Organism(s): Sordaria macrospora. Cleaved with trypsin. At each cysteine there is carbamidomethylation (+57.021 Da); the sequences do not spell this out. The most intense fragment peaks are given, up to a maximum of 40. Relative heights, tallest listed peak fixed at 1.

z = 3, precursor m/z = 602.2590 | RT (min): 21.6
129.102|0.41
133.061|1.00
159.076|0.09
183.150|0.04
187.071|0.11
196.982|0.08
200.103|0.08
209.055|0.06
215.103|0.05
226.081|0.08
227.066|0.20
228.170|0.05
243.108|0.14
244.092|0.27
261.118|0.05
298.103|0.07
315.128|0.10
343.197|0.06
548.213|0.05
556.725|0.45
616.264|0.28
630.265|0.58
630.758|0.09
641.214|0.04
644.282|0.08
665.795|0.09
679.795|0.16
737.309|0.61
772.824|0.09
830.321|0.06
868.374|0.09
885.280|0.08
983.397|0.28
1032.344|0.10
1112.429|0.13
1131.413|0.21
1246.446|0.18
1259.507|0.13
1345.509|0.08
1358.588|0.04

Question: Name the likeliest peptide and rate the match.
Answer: KVDADDSHDEFVDAQN (99%)

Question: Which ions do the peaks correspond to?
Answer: 133.061 (y(1)) | 261.118 (y(2)) | 228.170 (b(2)) | 343.197 (b(3)) | 644.282 (b(6)) | 868.374 (b(8)) | 983.397 (b(9)) | 1112.429 (b(10)) | 556.725 (b(10)^2) | 1259.507 (b(11)) | 630.265 (b(11)^2) | 1358.588 (b(12)) | 679.795 (b(12)^2) | 737.309 (b(13)^2) | 772.824 (b(14)^2) | 243.108 (y(2)-H2O) | 244.092 (y(2)-NH3) | 315.128 (y(3)-NH3) | 830.321 (y(15)-NH3^2) | 548.213 (b(10)-NH3^2) | 159.076 (int DA-CO) | 187.071 (int DA) | 200.103 (int AQ) | 215.103 (int VD)

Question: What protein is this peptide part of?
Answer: Oxysterol-binding protein (SMACR_02977, A0A8S8ZZK9), residues 520 to 535.

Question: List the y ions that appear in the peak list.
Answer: y1 and y2.